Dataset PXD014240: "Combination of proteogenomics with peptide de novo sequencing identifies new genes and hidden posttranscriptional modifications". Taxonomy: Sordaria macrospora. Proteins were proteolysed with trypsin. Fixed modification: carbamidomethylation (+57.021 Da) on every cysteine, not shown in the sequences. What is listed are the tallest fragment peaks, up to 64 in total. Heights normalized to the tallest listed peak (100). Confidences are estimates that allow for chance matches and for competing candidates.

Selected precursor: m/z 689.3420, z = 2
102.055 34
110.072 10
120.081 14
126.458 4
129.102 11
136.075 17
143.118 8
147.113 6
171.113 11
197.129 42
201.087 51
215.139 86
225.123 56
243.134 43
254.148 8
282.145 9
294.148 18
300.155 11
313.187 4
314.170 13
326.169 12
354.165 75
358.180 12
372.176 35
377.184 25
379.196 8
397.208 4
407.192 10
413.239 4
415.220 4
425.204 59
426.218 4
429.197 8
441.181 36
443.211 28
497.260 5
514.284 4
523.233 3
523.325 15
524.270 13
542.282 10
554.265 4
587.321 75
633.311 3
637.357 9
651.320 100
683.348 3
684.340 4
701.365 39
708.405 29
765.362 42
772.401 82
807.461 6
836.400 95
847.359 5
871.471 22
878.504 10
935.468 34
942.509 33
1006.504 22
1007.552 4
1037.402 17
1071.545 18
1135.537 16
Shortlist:
1. ELEAVANPIM[Oxidation]M[Oxidation]K | secure
Modifications: oxidation on M10 and oxidation on M11 | Monoisotopic mass: 1376.6680 Da | Matched intensity: 83% | Bonds covered: 10 of 11 | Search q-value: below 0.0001 | Protein: Heat shock protein 70 (SMACR_08900, A0A8S8ZGZ7) | Observed mass: 1376.669 Da | Order not shown by the fragments: E1-L2
What each peak is:
102.055,a1
129.102,y1-18
143.118,internal AV-28
147.113,y1
171.113,internal AV
201.087,internal EA
215.139,a2
225.123,b2-18
243.134,b2
282.145,internal EAV-18
294.148,y2
300.155,internal EAV
314.170,internal LEA
354.165,b3-18
358.180,internal PIM[Oxidation]
372.176,b3
377.184,y3-64
413.239,internal LEAV
415.220,a4
425.204,b4-18
441.181,y3
443.211,b4
514.284,a5
524.270,b5-18
542.282,b5
554.265,y4
587.321,y5-64
651.320,y5
701.365,y6-64
765.362,y6
772.401,y7-64
836.400,y7
871.471,y8-64
935.468,y8
942.509,y9-64
1006.504,y9
1071.545,y10-64
1135.537,y10